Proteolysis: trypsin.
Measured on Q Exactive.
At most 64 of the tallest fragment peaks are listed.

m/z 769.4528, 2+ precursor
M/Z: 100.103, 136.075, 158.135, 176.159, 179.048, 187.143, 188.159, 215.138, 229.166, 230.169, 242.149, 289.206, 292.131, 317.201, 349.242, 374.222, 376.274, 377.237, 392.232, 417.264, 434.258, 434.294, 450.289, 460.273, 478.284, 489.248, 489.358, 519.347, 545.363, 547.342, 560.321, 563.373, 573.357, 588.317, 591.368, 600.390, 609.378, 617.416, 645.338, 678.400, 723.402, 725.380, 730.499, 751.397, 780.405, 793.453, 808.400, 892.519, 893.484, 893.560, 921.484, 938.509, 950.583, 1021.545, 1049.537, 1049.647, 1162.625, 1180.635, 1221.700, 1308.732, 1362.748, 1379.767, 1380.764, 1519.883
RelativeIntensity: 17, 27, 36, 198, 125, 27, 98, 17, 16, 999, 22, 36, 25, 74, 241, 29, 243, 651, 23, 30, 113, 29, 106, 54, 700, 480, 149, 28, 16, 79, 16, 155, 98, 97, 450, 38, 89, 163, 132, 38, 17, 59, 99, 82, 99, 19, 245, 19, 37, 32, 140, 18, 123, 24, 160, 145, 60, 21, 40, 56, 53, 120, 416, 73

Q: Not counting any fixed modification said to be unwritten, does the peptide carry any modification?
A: Yes, it carries a TMT 6/10/11-plex tag on the N-terminus and a TMT 6/10/11-plex tag on K10.

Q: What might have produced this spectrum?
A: (tmt)-SGDVGYIQLK(tmt) [firm]

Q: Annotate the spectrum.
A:
imm. Y	136.08
tag ion	230.17
a1	289.21
b1	317.20
b2	374.22
y1	376.27
b3	489.25
y2	489.36
a4	560.32
b4	588.32
y3-NH3	600.39
y3	617.42
b5	645.34
y4	730.50
a6	780.41
b6	808.40
a7	893.48
y5	893.56
b7	921.48
y6	950.58
a8	1021.55
b8	1049.54
y7	1049.65
b9	1162.63
y9	1221.70

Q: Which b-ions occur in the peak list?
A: b1, b2, b3, b4, b5, b6, b7, b8 and b9.

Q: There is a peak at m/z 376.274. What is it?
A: Ion: y1. m/z: 376.274. Corresponds to the last residue (K), charge 1+.

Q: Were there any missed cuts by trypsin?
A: No missed sites.

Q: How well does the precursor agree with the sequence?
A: Error in ppm: -0.4 (calculated m/z 769.4531).